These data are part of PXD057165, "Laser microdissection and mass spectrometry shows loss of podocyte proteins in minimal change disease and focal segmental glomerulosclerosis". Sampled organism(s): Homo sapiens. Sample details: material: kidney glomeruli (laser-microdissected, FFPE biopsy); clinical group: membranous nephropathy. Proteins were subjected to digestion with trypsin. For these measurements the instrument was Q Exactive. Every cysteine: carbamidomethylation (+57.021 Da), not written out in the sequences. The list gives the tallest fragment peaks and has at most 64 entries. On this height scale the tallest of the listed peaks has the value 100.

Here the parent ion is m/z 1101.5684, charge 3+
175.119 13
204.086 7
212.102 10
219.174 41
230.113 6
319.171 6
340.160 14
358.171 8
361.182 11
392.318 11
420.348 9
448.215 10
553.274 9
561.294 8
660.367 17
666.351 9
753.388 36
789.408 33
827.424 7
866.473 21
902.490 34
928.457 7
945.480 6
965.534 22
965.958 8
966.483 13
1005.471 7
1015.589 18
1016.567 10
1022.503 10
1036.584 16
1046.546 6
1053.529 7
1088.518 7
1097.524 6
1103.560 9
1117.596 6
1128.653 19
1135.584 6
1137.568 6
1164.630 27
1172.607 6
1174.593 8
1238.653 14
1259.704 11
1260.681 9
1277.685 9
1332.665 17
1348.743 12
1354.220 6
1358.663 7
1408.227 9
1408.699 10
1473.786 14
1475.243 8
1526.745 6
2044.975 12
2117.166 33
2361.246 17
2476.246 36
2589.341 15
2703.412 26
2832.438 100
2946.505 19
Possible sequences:
1) AGTQIENIDEDFRDGLK[Formyl]LMLLLEVISGER - fair, 65%
2) something unlisted - speculative, 35%
Peak assignments:
175.119  y1
212.102  b3-H2O
230.113  b3
340.160  b4-H2O
358.171  b4
361.182  y3
448.215  y4
561.294  y5
660.367  y6
789.408  y7
827.424  b8
902.490  y8
965.958  b17^2
1015.589  y9
1022.503  b18^2
1128.653  y10
1172.607  y20-NH3^2
1238.653  y21^2
1259.704  y11
1408.227  y24-NH3^2
2117.166  y18
2361.246  y20
2476.246  y21
2589.341  y22
2703.412  y23
2832.438  y24